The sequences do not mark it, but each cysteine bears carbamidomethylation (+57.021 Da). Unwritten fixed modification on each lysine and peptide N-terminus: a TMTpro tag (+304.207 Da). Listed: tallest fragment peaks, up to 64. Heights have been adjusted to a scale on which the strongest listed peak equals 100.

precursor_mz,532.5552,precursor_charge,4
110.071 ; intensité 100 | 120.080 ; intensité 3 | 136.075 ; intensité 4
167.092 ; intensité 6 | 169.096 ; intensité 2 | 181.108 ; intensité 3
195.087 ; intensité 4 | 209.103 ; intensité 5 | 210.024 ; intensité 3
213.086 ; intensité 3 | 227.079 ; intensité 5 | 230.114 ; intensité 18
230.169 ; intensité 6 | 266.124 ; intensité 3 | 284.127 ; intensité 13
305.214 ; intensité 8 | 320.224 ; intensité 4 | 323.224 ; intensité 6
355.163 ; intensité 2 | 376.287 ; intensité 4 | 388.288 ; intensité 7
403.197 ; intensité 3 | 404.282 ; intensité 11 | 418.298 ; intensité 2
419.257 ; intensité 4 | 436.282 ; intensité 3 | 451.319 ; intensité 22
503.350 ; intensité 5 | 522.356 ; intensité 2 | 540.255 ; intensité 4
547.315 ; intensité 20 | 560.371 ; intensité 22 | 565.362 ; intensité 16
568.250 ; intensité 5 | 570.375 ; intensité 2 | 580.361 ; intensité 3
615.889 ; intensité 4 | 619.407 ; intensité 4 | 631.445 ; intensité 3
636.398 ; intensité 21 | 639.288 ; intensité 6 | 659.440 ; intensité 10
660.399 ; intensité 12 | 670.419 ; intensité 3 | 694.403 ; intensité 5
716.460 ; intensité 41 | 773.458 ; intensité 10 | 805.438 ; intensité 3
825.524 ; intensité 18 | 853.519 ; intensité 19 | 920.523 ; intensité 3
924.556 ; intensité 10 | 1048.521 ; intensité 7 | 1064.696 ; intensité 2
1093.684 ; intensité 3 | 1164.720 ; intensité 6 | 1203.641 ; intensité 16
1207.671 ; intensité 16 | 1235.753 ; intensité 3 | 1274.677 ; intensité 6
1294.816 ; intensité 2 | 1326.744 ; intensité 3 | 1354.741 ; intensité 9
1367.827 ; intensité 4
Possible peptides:
1. VVGVGHAPADFHANK - 0.99
Calculated mass: 2126.1882 Da | Share of listed intensity explained: 71% | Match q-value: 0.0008 | Observed mass: 2126.192 Da | Order taken from the database: P8-D10
Fragment matches: 451.32: y1 +K; 565.36: y2 +N; 636.40: y3 +A; 773.46: y4 +H; 920.52: y5 +F; 1203.64: y8 +PAD; 1274.68: y9 +A; 404.28: b1 +V; 503.35: b2 +V; 560.37: b3 +G; 659.44: b4 +V; 716.46: b5 +G; 853.52: b6 +H; 924.56: b7 +A; 1207.67: b10 +PAD; 1354.74: b11 +F; 376.29: a1; 631.45: a4; 825.52: a6; 1326.74: a11; 167.09: int(GH-CO); 169.10: int(AP); 181.11: int(HA-CO); 195.09: int(GH); 209.10: int(HA); 266.12: int(GHA); 355.16: int(APAD); 568.25: int(PADFH); 639.29: int(PADFHA); 110.07: imm(H); 120.08: imm(F); 305.21: cleaved tag

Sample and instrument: Proteolysis was carried out with trypsin. The experiment used Orbitrap Exploris 480 as its mass spectrometer. Processing: isotope clusters collapsed and converted to charge 1; other peaks left as measured.